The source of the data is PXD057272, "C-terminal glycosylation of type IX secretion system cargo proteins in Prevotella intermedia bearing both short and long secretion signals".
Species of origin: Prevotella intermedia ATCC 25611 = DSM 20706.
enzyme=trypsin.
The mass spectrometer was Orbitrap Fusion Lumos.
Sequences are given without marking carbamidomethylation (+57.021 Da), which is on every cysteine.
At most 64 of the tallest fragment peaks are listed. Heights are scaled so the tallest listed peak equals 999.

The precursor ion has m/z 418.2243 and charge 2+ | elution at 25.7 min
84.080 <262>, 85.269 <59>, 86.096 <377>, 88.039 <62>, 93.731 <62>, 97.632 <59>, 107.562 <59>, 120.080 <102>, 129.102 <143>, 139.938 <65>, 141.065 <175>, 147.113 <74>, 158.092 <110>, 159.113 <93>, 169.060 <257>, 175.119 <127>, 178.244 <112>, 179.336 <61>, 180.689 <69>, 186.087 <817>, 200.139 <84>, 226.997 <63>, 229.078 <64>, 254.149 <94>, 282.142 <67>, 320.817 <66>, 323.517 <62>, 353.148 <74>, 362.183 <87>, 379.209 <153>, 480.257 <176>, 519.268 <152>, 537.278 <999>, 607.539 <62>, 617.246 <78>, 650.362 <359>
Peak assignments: 175.12 is y1 +R | 379.21 is y3 +GF | 480.26 is y4 +T | 537.28 is y5 +G | 650.36 is y6 +I | 186.09 is b2 +AN | 362.18 is y3-NH3 | 519.27 is y5-H2O | 169.06 is b2-NH3 | 282.14 is b3-NH3 | 158.09 is a2 | 86.10 is L/I immonium | 120.08 is F immonium
Potential peptides:
- ANIGTGFR	0.99
Mods: none; Formula: C36H58N12O11; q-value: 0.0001; Observed mass: 834.434 Da